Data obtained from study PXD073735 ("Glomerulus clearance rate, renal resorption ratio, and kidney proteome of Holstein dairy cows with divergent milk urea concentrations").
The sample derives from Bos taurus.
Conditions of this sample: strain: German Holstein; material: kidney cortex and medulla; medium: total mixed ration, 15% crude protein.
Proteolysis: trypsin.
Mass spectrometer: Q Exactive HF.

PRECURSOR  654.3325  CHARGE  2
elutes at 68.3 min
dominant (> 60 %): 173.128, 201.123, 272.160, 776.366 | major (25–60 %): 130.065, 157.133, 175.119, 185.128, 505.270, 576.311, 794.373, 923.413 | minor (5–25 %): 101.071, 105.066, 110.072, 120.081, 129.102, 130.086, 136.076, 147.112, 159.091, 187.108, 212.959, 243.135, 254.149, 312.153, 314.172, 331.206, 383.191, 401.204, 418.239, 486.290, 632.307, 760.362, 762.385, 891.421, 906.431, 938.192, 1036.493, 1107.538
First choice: SLALEW[Dioxidation]ASSGVR
Certainty: 85%
Mods: dioxidation on W6 | Mass error: -1.0 ppm | Share of listed intensity explained: 73% | Cleavages seen: 9 of 11 | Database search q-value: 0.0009 | Protein: Peroxisomal trans-2-enoyl-CoA reductase (PECR, A0AAA9TJG9) | Taxon: Bos taurus
Peak assignments: int(LA-28) at 157.133, imm W at 159.091, a2 at 173.128, y1 at 175.119, int(LA) at 185.128, b2 at 201.123, int(LE) at 243.135, b3-18 at 254.149, b3 at 272.160, int(ALE) at 314.172, y3 at 331.206, y4 at 418.239, y5 at 505.270, y6 at 576.311, y7-18 at 776.366, y7 at 794.373, y8 at 923.413, y9 at 1036.493, y10 at 1107.538